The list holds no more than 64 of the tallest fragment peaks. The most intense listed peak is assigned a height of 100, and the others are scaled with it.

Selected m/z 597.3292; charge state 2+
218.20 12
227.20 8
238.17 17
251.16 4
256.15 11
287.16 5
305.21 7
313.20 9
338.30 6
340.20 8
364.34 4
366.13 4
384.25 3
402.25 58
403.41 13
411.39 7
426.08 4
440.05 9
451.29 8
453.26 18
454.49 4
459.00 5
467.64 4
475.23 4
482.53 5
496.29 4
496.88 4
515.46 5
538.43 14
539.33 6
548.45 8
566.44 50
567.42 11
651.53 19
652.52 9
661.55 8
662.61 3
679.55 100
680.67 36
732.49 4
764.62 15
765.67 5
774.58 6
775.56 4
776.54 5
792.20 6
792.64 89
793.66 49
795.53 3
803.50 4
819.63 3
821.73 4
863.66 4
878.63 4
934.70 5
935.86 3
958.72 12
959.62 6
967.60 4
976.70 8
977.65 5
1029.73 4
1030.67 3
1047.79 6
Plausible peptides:
1) LLDSHLIPSAGA | 99%
Modifications: none
Chemical formula: C53H88N14O17
Matched intensity: 74%
Cleavages seen: 7 of 11
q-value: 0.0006
Measured neutral mass: 1192.644 Da
Order taken from the database: D3-H5, G11-A12
Fragment annotation:
ion	m/z
y_3	218.20
y_4	305.21
y_5	402.25
y_6	515.46
y_10	967.60
b_2	227.20
b_5	566.44
b_6	679.55
b_7	792.64
b_9	976.70
b_10	1047.79
y_5-H2O	384.25
b_4-H2O	411.39
b_5-H2O	548.45
b_6-H2O	661.55
b_7-H2O	774.58
b_9-H2O	958.72
b_10-H2O	1029.73
a_5	538.43
a_6	651.53
a_7	764.62
y_5 iso1	403.41
b_5 iso1	567.42
b_6-H2O iso1	662.61
b_6 iso1	680.67
b_7-H2O iso1	775.56
b_7 iso1	793.66
b_9-H2O iso1	959.62
b_9 iso1	977.65
b_10-H2O iso1	1030.67

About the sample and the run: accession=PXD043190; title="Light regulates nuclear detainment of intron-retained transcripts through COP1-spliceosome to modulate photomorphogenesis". Sample species: Arabidopsis thaliana. The sample: genotype: DCS4 overexpression (Flag tag); treatment: immunoprecipitation bait DCS4 (Flag tag). Protease: trypsin. Spectra were acquired by HCD fragmentation; the instrument was Orbitrap Fusion. Fragment m/z values are accurate only to about 0.5.